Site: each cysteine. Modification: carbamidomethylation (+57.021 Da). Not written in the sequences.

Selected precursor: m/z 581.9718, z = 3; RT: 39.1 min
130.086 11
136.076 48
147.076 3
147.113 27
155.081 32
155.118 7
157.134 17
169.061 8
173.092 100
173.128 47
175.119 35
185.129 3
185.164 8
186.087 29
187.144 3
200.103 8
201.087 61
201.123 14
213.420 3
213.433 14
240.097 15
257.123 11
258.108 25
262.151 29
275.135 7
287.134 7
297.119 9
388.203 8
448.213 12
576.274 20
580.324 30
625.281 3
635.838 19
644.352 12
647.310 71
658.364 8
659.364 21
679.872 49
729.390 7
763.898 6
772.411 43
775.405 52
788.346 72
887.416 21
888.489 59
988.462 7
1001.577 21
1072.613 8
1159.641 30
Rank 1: AEGQAQSAILKAQGESR
Assignment confidence: very high, 99%
Modifications: none | Formula: C71H122N24O27 | Theoretical neutral mass: 1742.8911 Da | Explained intensity: 67% | Cleavages seen: 14 of 16 | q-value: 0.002 | Neutral mass: 1742.894 Da
Assignments: 157.134 int AI-CO; 173.092 a_2; 175.119 y_1; 185.129 int AI; 186.087 int GQ; 200.103 int QA; 201.087 b_2; 240.097 b_3-H2O; 257.123 int GQA; 258.108 b_3; 262.151 y_2; 287.134 int AQS; 388.203 y_7++; 448.213 y_4; 576.274 y_5; 580.324 y_11++; 635.838 y_12-NH3++; 644.352 y_12++; 647.310 y_6; 679.872 y_13++; 763.898 y_15-NH3++; 772.411 y_15++; 775.405 y_7; 888.489 y_8; 1001.577 y_9; 1072.613 y_10; 1159.641 y_11

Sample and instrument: Enzyme used for proteolysis: trypsin. Acquired on Q Exactive.